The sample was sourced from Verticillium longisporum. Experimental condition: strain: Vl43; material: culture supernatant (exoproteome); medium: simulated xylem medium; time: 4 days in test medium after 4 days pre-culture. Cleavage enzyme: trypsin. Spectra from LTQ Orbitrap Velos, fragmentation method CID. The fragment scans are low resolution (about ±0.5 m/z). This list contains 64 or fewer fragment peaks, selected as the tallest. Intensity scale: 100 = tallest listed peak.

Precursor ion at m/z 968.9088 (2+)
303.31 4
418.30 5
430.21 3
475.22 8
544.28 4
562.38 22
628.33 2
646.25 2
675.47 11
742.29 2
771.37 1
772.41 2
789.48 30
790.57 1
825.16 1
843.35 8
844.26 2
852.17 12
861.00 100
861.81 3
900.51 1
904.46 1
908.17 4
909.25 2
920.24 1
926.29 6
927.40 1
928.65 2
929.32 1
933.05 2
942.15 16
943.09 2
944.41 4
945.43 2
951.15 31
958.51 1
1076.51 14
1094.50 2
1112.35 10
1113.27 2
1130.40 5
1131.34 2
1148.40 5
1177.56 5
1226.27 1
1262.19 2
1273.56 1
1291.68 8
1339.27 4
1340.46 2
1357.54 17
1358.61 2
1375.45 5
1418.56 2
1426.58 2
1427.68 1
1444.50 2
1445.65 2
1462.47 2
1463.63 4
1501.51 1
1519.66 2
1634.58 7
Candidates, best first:
1. ESPC[Carbamidomethyl]GDNTTWNLSGN[Deamidated]GAR (98%)
Mods: carbamidomethylation on C4 and deamidation on N15
Molecular formula: C77H117N25O32S
Monoisotopic mass: 1935.8017 Da
Matched intensity: 70%
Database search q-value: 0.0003
Neutral mass: 1935.803 Da
Ions assigned: [(861.00, "y16++"), (789.48, "y8+"), (562.38, "y6+"), (1357.54, "b12-H2O+"), (1076.51, "y10+"), (852.17, "y16-H2O++"), (675.47, "y7+"), (1291.68, "y12+"), (475.22, "y5+"), (843.35, "b8-H2O+"), (1634.58, "b15+"), (1375.45, "b12+"), (1130.40, "b10-H2O+"), (1148.40, "b10+"), (1177.56, "y11+"), (418.30, "y4+"), (1463.63, "y14+"), (303.31, "y3+"), (944.41, "b9-H2O+"), (544.28, "y6-H2O+"), (1444.50, "b13-H2O+"), (742.29, "b7-H2O+"), (1462.47, "b13+"), (628.33, "b6-H2O+"), (1519.66, "b14+"), (790.57, "y8+ M+1")]